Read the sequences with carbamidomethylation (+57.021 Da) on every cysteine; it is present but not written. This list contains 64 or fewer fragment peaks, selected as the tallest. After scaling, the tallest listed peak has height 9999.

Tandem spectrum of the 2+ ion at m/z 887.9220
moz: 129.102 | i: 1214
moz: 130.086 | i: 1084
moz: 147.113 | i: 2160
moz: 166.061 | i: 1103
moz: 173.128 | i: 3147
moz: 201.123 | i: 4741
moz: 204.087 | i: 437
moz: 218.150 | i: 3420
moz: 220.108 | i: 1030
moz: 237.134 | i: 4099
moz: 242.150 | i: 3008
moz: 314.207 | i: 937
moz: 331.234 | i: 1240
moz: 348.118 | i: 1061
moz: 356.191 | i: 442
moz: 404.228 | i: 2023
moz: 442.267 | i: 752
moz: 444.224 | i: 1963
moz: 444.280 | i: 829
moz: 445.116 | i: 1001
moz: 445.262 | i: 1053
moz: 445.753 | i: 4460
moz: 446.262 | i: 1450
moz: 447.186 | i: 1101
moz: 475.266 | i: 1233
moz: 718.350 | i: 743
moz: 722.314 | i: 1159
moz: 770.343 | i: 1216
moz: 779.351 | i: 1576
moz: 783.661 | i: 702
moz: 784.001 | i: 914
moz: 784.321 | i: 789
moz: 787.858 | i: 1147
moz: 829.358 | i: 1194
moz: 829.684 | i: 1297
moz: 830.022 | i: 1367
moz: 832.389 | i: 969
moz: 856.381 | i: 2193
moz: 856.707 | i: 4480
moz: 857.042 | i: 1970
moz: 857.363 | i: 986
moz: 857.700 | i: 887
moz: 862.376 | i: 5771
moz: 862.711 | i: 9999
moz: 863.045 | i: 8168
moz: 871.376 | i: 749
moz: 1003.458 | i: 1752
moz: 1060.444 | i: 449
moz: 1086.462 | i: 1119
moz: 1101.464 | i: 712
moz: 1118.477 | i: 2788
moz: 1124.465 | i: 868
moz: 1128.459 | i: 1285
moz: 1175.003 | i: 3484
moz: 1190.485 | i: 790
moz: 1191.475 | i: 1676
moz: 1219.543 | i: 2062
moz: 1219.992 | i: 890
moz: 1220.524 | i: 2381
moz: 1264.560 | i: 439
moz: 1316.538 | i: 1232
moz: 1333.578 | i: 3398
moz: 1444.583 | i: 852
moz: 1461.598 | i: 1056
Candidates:
* TVLQNTDGNNNEAWAK, 85%
* TVIQNTDGNNNEAWAK, 15%
PTMs: none; Formula: C74H115N23O28; Calculated monoisotopic mass: 1773.8282 Da; Precursor error: +0.7 ppm; Intensity explained: 32%; Backbone bonds with an ion: 12 of 15; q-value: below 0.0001; Neutral mass: 1773.829 Da; Peptide ends: one end was not made by the enzyme; Stretches of unproven order: T1-V2, G8-N9, N11-E12
Labelled peaks, taking the likeliest candidate:
* 201.12 = b2
* 218.15 = y2
* 1333.58 = y12
* 173.13 = a2
* 1118.48 = y10
* 147.11 = y1
* 1219.54 = y11
* 404.23 = y3
* 1003.46 = y9
* 779.35 = y14-NH3^2
* 475.27 = y4
* 1316.54 = y12-NH3
* 129.10 = y1-H2O
* 722.31 = y13-H2O^2
* 787.86 = y14^2
* 130.09 = y1-NH3
* 832.39 = y7
* 314.21 = b3
* 442.27 = b4
* 718.35 = y6
* 1101.46 = y10-NH3
* 356.19 = int. LQN

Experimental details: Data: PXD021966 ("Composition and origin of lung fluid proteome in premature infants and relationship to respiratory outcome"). Species: Homo sapiens. Sample details: material: tracheal aspirate; clinical group: intubated premature infant with lung injury. Protease for the digest: trypsin. Run on Q Exactive, fragmented with HCD.